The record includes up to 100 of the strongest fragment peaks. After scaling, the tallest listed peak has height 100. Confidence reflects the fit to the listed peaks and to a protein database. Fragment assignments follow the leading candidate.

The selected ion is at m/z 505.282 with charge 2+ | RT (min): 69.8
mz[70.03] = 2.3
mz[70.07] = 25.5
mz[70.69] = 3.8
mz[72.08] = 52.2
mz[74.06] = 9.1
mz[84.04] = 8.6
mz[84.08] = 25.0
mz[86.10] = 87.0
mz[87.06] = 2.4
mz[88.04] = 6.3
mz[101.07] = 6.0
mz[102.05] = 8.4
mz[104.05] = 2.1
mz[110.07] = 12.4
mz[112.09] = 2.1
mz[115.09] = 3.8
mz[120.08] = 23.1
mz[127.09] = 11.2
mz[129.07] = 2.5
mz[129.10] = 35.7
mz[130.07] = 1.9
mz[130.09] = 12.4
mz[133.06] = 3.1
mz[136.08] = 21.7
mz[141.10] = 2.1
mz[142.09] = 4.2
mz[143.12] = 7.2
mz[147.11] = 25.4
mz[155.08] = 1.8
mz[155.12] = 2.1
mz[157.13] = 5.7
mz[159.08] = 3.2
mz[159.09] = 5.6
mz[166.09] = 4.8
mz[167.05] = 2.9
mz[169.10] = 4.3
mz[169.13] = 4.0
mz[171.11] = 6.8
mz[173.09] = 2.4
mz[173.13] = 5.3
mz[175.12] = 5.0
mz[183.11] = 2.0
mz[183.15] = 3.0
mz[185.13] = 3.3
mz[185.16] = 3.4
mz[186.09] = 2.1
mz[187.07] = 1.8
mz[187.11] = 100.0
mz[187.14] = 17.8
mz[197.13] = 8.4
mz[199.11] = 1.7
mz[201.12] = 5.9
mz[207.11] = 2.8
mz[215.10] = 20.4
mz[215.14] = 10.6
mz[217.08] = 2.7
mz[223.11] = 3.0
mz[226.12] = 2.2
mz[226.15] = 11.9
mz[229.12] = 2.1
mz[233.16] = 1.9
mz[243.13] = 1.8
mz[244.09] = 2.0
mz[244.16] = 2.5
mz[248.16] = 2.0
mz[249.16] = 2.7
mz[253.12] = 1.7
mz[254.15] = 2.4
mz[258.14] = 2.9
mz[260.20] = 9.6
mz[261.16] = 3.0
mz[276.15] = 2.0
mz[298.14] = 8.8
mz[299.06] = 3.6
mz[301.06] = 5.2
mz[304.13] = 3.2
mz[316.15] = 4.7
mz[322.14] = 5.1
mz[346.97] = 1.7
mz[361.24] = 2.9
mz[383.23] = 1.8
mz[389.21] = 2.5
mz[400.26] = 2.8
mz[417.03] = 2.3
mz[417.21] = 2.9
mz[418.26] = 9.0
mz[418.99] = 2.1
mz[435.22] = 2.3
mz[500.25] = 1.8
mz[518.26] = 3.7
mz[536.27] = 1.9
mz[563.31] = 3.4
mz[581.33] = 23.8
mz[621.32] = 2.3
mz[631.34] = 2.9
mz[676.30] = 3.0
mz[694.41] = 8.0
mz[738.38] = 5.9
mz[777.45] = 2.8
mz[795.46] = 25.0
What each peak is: imm V = 72.08, imm T = 74.06, imm K-NH3 = 84.08, imm L/I = 86.10, a1 = 88.04, y1-H2O = 129.10, y1-NH3 = 130.09, imm Y = 136.08, y1 = 147.11, GT internal = 159.08, a2 = 187.11, TL-CO internal = 187.14, TL-H2O internal = 197.13, y4-NH3++ = 201.12, b2 = 215.10, TL internal = 215.14, y2 = 260.20, b3-H2O = 298.14, YGT-H2O internal = 304.13, YGT internal = 322.14, y3 = 361.24, y4-H2O = 400.26, y4 = 418.26, TLYG internal = 435.22, y5-H2O = 563.31, y5 = 581.33, y6 = 694.41, y7-H2O = 777.45, y7 = 795.46
Rank 1: DVTLYGTIK
Estimated confidence: very high
Explained intensity: 65%; Bond coverage: 7 of 8; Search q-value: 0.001; Residues the ladder does not order: D1-V2

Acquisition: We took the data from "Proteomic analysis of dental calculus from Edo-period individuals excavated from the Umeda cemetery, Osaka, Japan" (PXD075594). Sample details: organism: Homo sapiens; material: dental calculus (archaeological). The sample was digested using trypsin. Fragmentation by HCD; spectra measured on Q Exactive Plus.